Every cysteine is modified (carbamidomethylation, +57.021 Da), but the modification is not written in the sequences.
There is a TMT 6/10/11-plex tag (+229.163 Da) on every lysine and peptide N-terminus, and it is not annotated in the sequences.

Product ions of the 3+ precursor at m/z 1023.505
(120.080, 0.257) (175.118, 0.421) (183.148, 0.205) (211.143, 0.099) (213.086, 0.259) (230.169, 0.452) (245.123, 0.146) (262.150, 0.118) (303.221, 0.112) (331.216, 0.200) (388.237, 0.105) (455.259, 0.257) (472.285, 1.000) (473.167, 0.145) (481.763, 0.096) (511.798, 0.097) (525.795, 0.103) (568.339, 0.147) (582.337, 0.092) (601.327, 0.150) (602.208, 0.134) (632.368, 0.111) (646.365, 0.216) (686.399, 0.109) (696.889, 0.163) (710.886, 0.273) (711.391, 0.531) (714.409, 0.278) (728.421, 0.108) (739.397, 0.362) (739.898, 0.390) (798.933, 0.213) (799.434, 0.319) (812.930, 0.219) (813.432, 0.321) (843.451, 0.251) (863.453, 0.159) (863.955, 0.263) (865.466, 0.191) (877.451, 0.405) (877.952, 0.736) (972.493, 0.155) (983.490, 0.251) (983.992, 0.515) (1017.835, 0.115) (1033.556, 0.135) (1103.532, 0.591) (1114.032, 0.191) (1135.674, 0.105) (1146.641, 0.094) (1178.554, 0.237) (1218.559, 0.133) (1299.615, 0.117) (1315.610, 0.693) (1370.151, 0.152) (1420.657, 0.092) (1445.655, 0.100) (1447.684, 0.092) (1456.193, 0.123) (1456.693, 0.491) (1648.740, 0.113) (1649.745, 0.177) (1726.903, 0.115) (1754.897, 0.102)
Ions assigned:
y1 +R: 175.118
y2 +S: 262.150
y4 +PI: 472.285
y5 +E: 601.327
y6 +L: 714.409
y7 +E: 843.451
y8 +E: 972.493
y9 +M: 1103.532
y10 +D: 1218.559
y11 +P: 1315.610
y14 +GFE: 1648.740
b1 +T: 331.216
b2 +G: 388.237
b5 +PSR: 728.421
b9++: 525.795
b10++ +I: 582.337
b11++ +Q: 646.365
b12++ +E: 710.886
b13++ +G: 739.397
b14++ +F: 812.930
b15++ +E: 877.451
b17++ +PD: 983.490
y2-NH3: 245.123
y4-NH3: 455.259
b5-NH3: 711.391
b7-NH3: 865.466
b8-NH3++: 481.763
b9-NH3: 1033.556
b10-NH3: 1146.641
a1: 303.221
precursor-NH3+++: 1017.835
PI-CO internal: 183.148
PI internal: 211.143
PD internal: 213.086
EPDM internal: 473.167
PDMEE internal: 602.208
Imm-F: 120.080
tag ion: 230.169
b13++ iso1: 739.898
b14++ iso1: 813.432
b15++ iso1: 877.952
b17++ iso1: 983.992
y14 iso1: 1649.745
Call: TGPSRPGPAIQEGFEPDMEELEPISR
Match probability: 0.99
Mods: only the fixed ones
Calculated mass: 3067.5124 Da
Backbone bonds with an ion: 19 of 25
Residues whose order the peaks leave open: P3-R5, P6-A9, P23-I24

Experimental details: The proteins were cleaved with trypsin. Fragmentation was done with HCD.